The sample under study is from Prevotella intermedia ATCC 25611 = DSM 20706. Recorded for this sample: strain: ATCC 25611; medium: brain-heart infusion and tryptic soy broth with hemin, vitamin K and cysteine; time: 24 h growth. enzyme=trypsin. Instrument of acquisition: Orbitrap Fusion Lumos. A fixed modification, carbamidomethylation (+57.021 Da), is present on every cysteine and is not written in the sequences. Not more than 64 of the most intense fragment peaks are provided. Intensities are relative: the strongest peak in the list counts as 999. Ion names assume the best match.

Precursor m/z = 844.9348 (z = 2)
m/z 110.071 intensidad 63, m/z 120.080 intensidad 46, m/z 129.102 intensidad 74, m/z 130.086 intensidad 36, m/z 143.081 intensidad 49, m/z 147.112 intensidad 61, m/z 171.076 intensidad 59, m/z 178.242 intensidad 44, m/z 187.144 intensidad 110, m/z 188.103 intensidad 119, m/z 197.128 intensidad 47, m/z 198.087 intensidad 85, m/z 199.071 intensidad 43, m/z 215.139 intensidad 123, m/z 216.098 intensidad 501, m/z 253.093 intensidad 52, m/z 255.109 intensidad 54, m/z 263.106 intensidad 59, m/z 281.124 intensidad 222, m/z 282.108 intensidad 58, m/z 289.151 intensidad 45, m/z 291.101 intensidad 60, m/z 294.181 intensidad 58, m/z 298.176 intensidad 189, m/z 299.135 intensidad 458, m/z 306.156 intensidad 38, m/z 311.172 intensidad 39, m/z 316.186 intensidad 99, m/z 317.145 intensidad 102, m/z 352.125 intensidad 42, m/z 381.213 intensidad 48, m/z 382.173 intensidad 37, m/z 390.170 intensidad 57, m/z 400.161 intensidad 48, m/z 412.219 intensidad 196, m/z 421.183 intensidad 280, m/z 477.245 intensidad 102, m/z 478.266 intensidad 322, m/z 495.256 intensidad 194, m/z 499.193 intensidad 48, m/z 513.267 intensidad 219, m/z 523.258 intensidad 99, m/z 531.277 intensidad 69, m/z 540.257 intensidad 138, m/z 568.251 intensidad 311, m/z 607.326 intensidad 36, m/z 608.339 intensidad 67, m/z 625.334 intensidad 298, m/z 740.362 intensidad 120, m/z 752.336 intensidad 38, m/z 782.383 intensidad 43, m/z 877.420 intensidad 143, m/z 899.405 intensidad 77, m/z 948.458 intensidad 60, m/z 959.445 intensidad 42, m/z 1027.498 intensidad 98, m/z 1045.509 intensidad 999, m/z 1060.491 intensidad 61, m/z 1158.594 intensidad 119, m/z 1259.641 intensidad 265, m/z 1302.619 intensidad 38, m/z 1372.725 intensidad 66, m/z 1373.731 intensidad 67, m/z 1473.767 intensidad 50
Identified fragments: y1 = 147.11, y2 = 294.18, y3 = 381.21, y4 = 478.27, y5 = 625.33, y6 = 740.36, y7 = 877.42, y8 = 948.46, y9 = 1045.51, y9^2+ = 523.26, y10 = 1158.59, y11 = 1259.64, y12 = 1372.73, y13 = 1473.77, b2 = 216.10, b3 = 317.15, b5 = 531.28, y1-H2O = 129.10, y1-NH3 = 130.09, y5-H2O = 607.33, y9-H2O = 1027.50, b2-H2O = 198.09, b2-NH3 = 199.07, b3-H2O = 299.14, b4-H2O = 412.22, b5-H2O = 513.27, a2 = 188.10, a3 = 289.15, internal TI-CO = 187.14, internal TI-H2O = 197.13, internal TI = 215.14, internal HD = 253.09, internal TTI-H2O = 298.18, internal PAH = 306.16, internal TTI = 316.19, internal HDF = 400.16, internal PAHD = 421.18, internal PAHDF = 568.25, immonium H = 110.07, immonium F = 120.08, y12 M+1 = 1373.73
Likeliest peptide: NTTITIPAHDFPSFK (0.99)
Modified residues: none
Elemental formula: C78H117N19O23
Precursor mass error: -1.1 ppm
Matched intensity: 79%
Bond coverage: 13 of 14